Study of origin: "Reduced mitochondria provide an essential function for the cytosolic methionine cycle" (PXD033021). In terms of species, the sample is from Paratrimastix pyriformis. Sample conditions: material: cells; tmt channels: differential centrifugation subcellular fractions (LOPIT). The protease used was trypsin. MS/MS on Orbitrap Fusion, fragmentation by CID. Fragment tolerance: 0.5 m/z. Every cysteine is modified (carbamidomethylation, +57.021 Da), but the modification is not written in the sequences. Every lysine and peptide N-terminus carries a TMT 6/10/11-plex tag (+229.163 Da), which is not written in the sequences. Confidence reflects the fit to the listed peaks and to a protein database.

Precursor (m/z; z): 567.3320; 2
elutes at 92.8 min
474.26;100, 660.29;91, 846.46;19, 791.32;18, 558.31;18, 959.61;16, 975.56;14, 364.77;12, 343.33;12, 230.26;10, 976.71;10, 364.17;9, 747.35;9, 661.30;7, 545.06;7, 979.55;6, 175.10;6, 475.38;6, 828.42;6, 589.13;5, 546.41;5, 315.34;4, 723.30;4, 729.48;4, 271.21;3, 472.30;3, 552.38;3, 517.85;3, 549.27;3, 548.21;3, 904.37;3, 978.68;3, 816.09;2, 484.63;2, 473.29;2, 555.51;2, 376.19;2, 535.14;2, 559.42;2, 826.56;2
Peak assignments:
y1 +R: 175.10
y6: 660.29
y7 +M: 791.32
b1 +L: 343.33
b5: 747.35
b6 +V: 846.46
b7 +L: 959.61
y2-NH3: 271.21
b5-H2O: 729.48
b6-H2O: 828.42
a1: 315.34
y4 or b2: 474.26
prec-H2O++: 558.31
y6 iso1: 661.30
Putative peptide: LMADSVLR
Posterior probability: 99%
Modifications: only the fixed ones | Theoretical neutral mass: 1132.6477 Da | Mass error: +1.5 ppm | Explained intensity: 71% | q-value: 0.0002 | From protein: Right handed beta helix domain-containing protein (PAPYR_5098, A0ABQ8UM34) | Protein positions: 352-359 | Stretches of unproven order: A3-S5